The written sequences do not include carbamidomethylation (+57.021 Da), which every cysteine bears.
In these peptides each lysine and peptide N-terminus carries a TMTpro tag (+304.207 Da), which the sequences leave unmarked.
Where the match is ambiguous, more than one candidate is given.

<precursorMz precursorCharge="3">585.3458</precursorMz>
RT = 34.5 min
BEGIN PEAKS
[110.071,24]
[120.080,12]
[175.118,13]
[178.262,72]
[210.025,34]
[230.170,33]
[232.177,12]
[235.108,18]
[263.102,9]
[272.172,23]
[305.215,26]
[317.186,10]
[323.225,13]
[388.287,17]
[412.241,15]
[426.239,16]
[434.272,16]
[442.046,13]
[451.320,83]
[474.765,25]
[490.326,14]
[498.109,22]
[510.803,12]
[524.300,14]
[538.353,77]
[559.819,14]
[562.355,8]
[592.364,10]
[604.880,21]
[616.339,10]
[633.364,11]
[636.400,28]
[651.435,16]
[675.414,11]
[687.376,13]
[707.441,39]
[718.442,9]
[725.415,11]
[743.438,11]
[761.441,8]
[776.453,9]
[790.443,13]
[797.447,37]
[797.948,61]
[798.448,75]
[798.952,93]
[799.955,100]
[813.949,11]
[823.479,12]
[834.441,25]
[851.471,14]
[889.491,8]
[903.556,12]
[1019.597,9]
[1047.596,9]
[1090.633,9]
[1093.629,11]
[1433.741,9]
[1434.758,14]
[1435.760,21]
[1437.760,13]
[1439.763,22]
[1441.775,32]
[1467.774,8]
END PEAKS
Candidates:
1) GRDAFPVAGQK (prob. 0.99)
Chemical formula: C66[13C]14H130N18[15N]4O21
Monoisotopic mass: 1753.0132 Da
Share of listed intensity explained: 27%
Bond coverage: 6 of 10
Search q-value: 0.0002
Ions assigned:
* 451.320 = y1 +K
* 636.400 = y3 +GQ
* 707.441 = y4 +A
* 903.556 = y6 +PV
* 633.364 = b3 +GRD
* 317.186 = b3²⁺
* 851.471 = b5 +AF
* 426.239 = b5²⁺
* 474.765 = b6²⁺ +P
* 1047.596 = b7 +V
* 524.300 = b7²⁺
* 559.819 = b8²⁺ +A
* 562.355 = y2-NH3
* 616.339 = b3-NH3
* 687.376 = b4-NH3
* 834.441 = b5-NH3
* 823.479 = a5
* 1019.597 = a7
* 120.080 = immonium F
* 305.215 = tag ion

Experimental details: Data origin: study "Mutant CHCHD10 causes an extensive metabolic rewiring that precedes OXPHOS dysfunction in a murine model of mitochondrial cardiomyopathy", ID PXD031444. Sample source (organism): Mus musculus. Experimental condition: material: heart. Digestion protease: trypsin. Which instrument and fragmentation? Orbitrap Fusion Lumos and HCD.